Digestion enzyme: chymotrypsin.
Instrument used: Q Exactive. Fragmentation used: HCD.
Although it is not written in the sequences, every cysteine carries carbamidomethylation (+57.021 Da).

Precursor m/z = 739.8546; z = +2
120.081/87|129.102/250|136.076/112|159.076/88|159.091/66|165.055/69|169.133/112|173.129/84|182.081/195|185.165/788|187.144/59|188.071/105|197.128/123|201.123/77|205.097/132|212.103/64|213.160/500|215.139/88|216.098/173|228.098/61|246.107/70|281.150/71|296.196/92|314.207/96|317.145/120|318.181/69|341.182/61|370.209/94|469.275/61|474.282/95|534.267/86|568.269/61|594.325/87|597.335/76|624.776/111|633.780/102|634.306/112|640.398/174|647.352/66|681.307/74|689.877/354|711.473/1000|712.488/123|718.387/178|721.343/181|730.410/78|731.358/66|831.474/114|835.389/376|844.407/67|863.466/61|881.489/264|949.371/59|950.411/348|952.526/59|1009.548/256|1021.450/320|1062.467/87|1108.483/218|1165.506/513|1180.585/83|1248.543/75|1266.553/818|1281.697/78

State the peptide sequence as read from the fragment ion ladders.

The precursor ion at m/z 739.8546 carries charge 2+, so its neutral mass is 1477.695 Da.

Reading from the C-terminal end, the y series starts at water plus a proton (19.018):
y1 205.097: +186.079 = W
y2 318.181: +113.084 = L/I
y3 474.282: +156.101 = R
y4 634.306: +160.024 = C(+57.02)
y5 721.343: +87.037 = S
y6 835.389: +114.046 = N
y7 950.411: +115.022 = D
y8 1021.450: +71.039 = A
y9 1108.483: +87.033 = S
y10 1165.506: +57.023 = G
y11 1266.553: +101.047 = T
From the last y ion to the whole peptide (MH+): 212.15 = a gap that may be L/I + V (this step gives no order)

The b ladder begins at 1.007 (a proton) and is read from the N-terminus:
b2 213.160: +212.153 = a gap that may be L/I + V (this step gives no order)
b3 314.207: +101.047 = T

What the steps support is <212.153>TGSADNSCRLW; they leave the rest open. L is written for L/I.

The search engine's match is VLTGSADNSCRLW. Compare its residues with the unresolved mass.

- VL: calculated 212.152, observed 212.153
Peptide mass: 1477.698 Da (calculated).

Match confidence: confident
Annotation:
- int. TG, 159.076
- imm(W), 159.091
- a2, 185.165
- int. LT-CO, 187.144
- int. LT-H2O, 197.128
- y1, 205.097
- b2, 213.160
- int. LT, 215.139
- int. GSA, 216.098
- int. TGS-H2O, 228.098
- int. TGS, 246.107
- b3-H2O, 296.196
- b3, 314.207
- int. TGSA, 317.145
- y2, 318.181
- y3, 474.282
- y11-H2O²⁺, 624.776
- y11²⁺, 633.780
- y4, 634.306
- y5, 721.343
- y6, 835.389
- y7, 950.411
- y8, 1021.450
- y9, 1108.483
- y10, 1165.506
- y11-H2O, 1248.543
- y11, 1266.553